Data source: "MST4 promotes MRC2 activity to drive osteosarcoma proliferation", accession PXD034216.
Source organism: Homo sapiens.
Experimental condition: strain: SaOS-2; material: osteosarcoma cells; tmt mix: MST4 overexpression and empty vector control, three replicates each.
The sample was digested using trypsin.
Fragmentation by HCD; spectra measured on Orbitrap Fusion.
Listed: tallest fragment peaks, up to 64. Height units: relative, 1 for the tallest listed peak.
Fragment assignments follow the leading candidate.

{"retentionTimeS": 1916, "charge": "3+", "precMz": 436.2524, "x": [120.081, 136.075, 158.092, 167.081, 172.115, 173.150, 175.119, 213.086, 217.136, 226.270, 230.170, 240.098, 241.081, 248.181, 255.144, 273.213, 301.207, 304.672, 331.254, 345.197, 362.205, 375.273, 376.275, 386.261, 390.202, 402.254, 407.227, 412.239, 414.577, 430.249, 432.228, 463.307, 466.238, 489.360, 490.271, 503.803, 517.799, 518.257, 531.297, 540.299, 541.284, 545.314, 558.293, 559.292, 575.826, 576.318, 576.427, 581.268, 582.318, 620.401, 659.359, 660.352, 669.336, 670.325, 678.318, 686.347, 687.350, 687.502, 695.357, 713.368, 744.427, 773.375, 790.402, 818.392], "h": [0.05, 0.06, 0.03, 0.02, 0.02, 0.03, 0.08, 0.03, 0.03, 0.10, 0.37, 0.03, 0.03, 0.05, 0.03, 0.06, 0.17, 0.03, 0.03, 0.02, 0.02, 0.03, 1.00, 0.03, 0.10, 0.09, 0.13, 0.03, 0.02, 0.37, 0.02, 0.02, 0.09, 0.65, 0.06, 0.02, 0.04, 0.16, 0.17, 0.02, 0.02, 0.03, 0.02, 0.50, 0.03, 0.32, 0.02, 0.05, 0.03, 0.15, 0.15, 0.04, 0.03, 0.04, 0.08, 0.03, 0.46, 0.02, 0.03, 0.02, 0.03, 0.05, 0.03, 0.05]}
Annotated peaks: 376.275 (y(1)), 489.360 (y(2)), 559.292 (b(3)), 687.350 (b(4)), 430.249 (b(2)), 230.170 (intact tag), 301.207 (b(1)), 531.297 (a(3)), 659.359 (a(4)), 620.401 (y(3)), 402.254 (a(2)), 273.213 (a(1)), 818.392 (b(5)), 670.325 (b(4)-NH3), 790.402 (a(5)), 412.239 (b(2)-H2O), 669.336 (b(4)-H2O), 541.284 (b(3)-H2O)
Peptide call: (tmt)-AEEQMLK(tmt)
Probability: 99%
PTMs: a TMT 6/10/11-plex tag on the N-terminus and a TMT 6/10/11-plex tag on K7; Theoretical neutral mass: 1305.7368 Da; Mass error: -1.1 ppm; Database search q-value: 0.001; Protein match: Eukaryotic translation initiation factor 3 subunit A (EIF3A, Q14152); Species: Homo sapiens; Precursor neutral mass: 1305.735 Da; Order taken from the database: none